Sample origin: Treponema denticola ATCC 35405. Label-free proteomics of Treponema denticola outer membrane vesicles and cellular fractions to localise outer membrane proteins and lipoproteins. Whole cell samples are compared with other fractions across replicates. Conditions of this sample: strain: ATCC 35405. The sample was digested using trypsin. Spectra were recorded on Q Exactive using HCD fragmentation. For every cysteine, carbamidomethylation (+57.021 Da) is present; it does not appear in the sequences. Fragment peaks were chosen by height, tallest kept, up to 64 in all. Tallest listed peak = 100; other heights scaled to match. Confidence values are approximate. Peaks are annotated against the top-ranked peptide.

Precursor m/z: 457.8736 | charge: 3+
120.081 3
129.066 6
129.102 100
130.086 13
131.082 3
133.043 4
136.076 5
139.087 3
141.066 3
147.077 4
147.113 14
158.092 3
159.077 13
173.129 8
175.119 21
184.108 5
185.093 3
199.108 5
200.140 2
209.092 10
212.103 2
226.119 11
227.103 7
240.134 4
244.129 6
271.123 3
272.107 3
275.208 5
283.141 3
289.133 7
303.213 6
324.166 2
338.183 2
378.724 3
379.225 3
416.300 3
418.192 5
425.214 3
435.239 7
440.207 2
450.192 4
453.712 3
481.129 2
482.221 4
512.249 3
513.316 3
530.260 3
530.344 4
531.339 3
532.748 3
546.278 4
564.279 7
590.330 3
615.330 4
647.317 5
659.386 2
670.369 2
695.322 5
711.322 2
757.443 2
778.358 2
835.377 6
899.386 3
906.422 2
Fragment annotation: {"129.102": "y(1)-H2O", "147.113": "y(1)", "130.086": "y(1)-NH3", "226.119": "b(2)-H2O", "227.103": "b(2)-NH3", "435.239": "y(3)", "564.279": "y(4)", "835.377": "y(7)-CH4SO", "244.129": "b(2)", "418.192": "y(7)-CH4SO²⁺", "275.208": "y(2)", "695.322": "y(5)", "133.043": "immonium C(cam)", "450.192": "y(7)²⁺", "530.260": "b(6)", "512.249": "b(6)-H2O", "899.386": "y(7)", "906.422": "y(8)-CH4SO", "778.358": "y(6)-CH4SO"}
Call: DKTGAGM[Oxidation]MECKK
Confidence: 0.75
Alternatives: DKTGAGMM[Oxidation]ECKK - 0.25
These differ only in where the modification sits.
Protein: Elongation factor Ts (tsf, P61339) | Residues: 13-24 | Precursor neutral mass: 1370.599 Da